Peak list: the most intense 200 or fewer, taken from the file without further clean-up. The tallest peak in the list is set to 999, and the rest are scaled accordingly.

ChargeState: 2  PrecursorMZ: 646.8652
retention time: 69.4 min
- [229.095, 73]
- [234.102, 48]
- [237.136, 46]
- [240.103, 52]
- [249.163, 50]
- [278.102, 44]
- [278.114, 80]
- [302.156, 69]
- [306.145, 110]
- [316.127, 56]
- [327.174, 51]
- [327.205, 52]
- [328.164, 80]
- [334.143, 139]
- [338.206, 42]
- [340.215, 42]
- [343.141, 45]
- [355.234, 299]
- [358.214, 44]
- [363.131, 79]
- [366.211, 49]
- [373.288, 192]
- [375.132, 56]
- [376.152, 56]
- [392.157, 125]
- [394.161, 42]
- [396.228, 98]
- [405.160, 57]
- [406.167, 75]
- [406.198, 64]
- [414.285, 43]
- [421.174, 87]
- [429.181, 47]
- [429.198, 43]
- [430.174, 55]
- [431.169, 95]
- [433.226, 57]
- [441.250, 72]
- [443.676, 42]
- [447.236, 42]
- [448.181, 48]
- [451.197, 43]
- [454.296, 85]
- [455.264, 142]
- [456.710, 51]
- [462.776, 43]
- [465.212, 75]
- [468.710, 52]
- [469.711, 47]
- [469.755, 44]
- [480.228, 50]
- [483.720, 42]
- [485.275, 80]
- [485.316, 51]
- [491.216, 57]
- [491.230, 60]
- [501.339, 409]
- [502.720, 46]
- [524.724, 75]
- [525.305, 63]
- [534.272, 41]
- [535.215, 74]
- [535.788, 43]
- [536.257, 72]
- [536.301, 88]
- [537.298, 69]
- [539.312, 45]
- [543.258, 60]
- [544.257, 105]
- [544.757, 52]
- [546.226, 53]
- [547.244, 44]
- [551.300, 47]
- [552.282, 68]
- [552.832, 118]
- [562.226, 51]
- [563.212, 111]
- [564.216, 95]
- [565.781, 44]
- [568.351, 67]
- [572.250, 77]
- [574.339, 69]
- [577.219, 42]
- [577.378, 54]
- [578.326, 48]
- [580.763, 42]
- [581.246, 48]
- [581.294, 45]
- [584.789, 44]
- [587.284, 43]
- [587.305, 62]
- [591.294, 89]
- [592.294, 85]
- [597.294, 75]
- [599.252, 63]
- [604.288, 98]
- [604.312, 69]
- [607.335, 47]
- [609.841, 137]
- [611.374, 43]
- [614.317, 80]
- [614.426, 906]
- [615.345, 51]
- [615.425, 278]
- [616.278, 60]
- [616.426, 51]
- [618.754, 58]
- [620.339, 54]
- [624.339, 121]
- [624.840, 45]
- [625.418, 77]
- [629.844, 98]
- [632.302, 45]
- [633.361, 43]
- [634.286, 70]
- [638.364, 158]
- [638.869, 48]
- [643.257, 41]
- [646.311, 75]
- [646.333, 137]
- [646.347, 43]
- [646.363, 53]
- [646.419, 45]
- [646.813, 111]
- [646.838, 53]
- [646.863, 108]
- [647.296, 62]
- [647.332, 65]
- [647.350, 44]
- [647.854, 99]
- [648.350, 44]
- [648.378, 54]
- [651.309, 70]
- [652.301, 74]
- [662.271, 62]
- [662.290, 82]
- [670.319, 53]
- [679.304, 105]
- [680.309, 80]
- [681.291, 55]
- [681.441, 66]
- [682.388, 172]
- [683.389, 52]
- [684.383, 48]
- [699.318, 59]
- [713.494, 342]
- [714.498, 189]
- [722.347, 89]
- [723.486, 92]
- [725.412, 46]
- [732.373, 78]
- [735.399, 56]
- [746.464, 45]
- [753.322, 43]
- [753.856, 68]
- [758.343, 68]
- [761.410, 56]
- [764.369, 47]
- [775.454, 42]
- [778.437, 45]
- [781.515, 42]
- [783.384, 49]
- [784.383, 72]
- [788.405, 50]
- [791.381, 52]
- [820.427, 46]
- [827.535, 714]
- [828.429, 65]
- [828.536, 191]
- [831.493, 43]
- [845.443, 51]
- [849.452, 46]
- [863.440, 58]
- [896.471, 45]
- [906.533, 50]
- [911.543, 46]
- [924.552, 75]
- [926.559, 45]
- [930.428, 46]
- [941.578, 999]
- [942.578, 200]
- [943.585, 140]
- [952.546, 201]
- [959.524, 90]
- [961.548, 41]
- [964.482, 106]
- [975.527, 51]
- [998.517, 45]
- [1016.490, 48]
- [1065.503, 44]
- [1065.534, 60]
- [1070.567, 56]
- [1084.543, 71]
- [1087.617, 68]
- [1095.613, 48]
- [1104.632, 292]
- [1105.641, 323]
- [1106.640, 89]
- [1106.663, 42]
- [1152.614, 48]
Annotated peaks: {"373.288": "y3", "501.339": "y4", "614.426": "y5", "713.494": "y6", "827.535": "y7", "941.578": "y8", "1104.632": "y9", "552.832": "y9^2", "679.304": "b6", "924.552": "y8-NH3", "462.776": "y8-NH3^2", "1087.617": "y9-NH3", "334.143": "b3-H2O", "448.181": "b4-H2O", "562.226": "b5-H2O", "563.212": "b5-NH3", "662.271": "b6-NH3", "1016.490": "b9-NH3", "651.309": "a6", "646.863": "parent^2", "327.205": "internal NVL", "328.164": "internal NNV", "355.234": "internal LQL", "392.157": "internal YNN", "455.264": "internal NVLQ", "615.425": "y5 13C", "616.426": "y5 13C2", "680.309": "b6 13C", "714.498": "y6 13C", "828.536": "y7 13C", "942.578": "y8 13C", "943.585": "y8 13C2", "1105.641": "y9 13C", "1106.640": "y9 13C2"}
Best hit: STYNNVLQLIK (99%)
Formula: C58H97N15O18
Monoisotopic mass: 1291.7136 Da
Explained intensity: 41%
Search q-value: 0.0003
Protein: Intermembrane lipid transfer protein VPS13A (VPS13A, Q96RL7)
Neutral mass: 1291.716 Da
Residues the ladder does not order: S1-T2, L9-K11

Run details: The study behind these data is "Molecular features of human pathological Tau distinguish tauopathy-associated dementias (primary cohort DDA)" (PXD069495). The origin of the sample is Homo sapiens. Conditions of this sample: material: cerebral cortex; clinical group: chronic traumatic encephalopathy; extract: sarkosyl-insoluble fraction. Proteolysis: trypsin. For these measurements the instrument was timsTOF Pro.